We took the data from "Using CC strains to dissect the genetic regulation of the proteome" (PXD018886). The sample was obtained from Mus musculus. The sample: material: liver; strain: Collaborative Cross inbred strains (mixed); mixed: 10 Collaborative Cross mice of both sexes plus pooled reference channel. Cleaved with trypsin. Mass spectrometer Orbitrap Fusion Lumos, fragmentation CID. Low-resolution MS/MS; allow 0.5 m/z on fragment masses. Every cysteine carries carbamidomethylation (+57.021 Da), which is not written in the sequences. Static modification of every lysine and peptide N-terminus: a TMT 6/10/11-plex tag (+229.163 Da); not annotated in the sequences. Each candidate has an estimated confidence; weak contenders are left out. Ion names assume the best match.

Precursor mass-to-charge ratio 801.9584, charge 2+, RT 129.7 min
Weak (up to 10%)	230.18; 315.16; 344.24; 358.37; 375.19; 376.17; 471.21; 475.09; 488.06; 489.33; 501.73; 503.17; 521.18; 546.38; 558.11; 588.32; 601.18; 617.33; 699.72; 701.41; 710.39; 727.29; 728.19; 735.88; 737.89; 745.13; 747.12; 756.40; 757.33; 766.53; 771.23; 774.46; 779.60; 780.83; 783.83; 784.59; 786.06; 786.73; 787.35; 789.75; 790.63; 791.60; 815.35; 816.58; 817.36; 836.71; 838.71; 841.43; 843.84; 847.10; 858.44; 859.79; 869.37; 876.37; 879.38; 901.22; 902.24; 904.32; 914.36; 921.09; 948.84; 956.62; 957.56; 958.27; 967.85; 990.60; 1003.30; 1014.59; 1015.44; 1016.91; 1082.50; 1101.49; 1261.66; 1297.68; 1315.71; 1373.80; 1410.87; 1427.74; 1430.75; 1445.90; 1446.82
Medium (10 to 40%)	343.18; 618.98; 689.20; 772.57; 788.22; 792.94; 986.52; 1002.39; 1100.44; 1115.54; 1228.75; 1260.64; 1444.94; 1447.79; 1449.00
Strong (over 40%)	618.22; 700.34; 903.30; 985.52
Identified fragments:
| m/z | ion |
|---|---|
| 375.19 | y3 +SLR |
| 700.34 | y6 +VLL |
| 815.35 | y7 +D |
| 914.36 | y8 +V |
| 985.52 | y9 +A |
| 1100.44 | y10 +D |
| 1260.64 | y11 +C |
| 343.18 | b1 +L |
| 503.17 | b2 +C |
| 618.22 | b3 +D |
| 689.20 | b4 +A |
| 788.22 | b5 +V |
| 903.30 | b6 +D |
| 1002.39 | b7 +V |
| 1115.54 | b8 +L |
| 1228.75 | b9 +L |
| 1315.71 | b10 +S |
| 471.21 | y4-NH3 |
| 1082.50 | y10-H2O |
| 1297.68 | b10-H2O |
| 315.16 | a1 |
| 475.09 | a2 |
| 601.18 | y5 or b3-NH3 |
| 792.94 | precursor-H2O 2+ |
| 701.41 | y6 isotope |
| 904.32 | b6 isotope |
| 986.52 | y9 isotope |
| 1003.30 | b7 isotope |
| 1101.49 | y10 isotope |
| 1261.66 | y11 isotope |
Ranking:
1. LCDAVDVLLSLR (very high, 99%)
Modifications: only the fixed ones
Theoretical neutral mass: 1601.9014 Da
Precursor error: +0.5 ppm
Explained intensity: 67%
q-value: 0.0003
Protein match: Lanosterol synthase (Lss, Q8BLN5)
Precursor neutral mass: 1601.902 Da